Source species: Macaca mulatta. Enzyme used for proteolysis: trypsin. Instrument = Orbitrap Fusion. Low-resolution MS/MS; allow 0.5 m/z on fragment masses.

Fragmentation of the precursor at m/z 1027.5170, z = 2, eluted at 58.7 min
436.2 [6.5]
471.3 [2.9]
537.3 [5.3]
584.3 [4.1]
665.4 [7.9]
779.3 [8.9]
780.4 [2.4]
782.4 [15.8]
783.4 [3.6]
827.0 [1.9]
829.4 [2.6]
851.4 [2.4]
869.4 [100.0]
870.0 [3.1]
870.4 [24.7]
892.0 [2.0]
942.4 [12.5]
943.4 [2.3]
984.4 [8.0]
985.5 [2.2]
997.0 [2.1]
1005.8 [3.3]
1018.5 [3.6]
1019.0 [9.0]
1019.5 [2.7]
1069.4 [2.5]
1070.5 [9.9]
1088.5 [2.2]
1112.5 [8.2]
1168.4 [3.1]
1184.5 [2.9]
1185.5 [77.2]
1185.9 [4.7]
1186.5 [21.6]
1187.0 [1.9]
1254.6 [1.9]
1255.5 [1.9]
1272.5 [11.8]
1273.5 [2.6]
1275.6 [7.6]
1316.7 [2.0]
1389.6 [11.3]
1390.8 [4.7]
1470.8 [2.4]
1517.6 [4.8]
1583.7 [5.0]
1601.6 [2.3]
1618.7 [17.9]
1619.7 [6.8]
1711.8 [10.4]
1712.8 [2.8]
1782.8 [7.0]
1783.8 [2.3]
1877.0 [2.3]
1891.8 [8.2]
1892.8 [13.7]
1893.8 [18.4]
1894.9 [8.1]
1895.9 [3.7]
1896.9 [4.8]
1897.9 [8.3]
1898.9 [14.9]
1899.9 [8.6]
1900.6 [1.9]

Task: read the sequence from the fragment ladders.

Charge 2+ and m/z 1027.5170 put the neutral mass of the precursor at 2053.019 Da.

y series, C-terminal residue first, counted from water plus a proton (19.018):
y? 471.3: +452.3 = a gap, not read here
y? 584.3: +113.0 = L/I
y? 782.4: +198.1 = a gap consistent with P + T, or V + V
y? 869.4: +87.0 = S
y? 984.4: +115.0 = D
y? 1112.5: +128.1 = Q
y? 1275.6: +163.1 = Y
y? 1389.6: +114.0 = N
y? 1517.6: +128.0 = Q
y? 1618.7: +101.1 = T
The whole peptide (MH+) lies 435.3 above the last y ion, matching M with the terminal +304.21

The b ladder begins at 1.007 (a proton) and is read from the N-terminus:
b1 436.2: +435.2 = M with the terminal +304.21
b2 537.3: +101.1 = T
b3 665.4: +128.1 = Q
b4 779.3: +113.9 = N
b5 942.4: +163.1 = Y
b6 1070.5: +128.1 = Q
b7 1185.5: +115.0 = D
b8 1272.5: +87.0 = S
b10 1470.8: +198.3 = a gap consistent with P + T, or V + V
b11 1583.7: +112.9 = L/I
b12 1711.8: +128.1 = Q
b13 1782.8: +71.0 = A
MH+ less water exceeds the last b ion by 253.2, corresponding to a gap consistent with P + R

Together the steps give [TMTpro]-MTQNYQDS[gap 198.3]LQA[gap 253.2], with each open stretch written as its mass. I and L are not distinguished.

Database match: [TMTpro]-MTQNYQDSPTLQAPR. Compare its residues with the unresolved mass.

PT weighs 198.100, for the gap of 198.3.
PR weighs 253.154, for the gap of 253.2.
Whole peptide: calculated 2053.022 Da, measured 2053.019.

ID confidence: 0.99
Identified fragments: b1 at 436.2; y4 at 471.3; b2 at 537.3; y5 at 584.3; b3 at 665.4; b4 at 779.3; b4 isotope at 780.4; y7 at 782.4; y7 isotope at 783.4; y8-H2O at 851.4; y8 at 869.4; b5 at 942.4; b5 isotope at 943.4; y9 at 984.4; y9 isotope at 985.5; p-H2O 2+ at 1018.5; b6 at 1070.5; y10 at 1112.5; b7-NH3 at 1168.4; b7 at 1185.5; b8-H2O at 1254.6; b8-NH3 at 1255.5; b8 at 1272.5; b8 isotope at 1273.5; y11 at 1275.6; y12 at 1389.6; y12 isotope at 1390.8; b10 at 1470.8; y13 at 1517.6; b11 at 1583.7; y14-NH3 at 1601.6; y14 at 1618.7; y14 isotope at 1619.7; b12 at 1711.8; b12 isotope at 1712.8; b13 at 1782.8; b13 isotope at 1783.8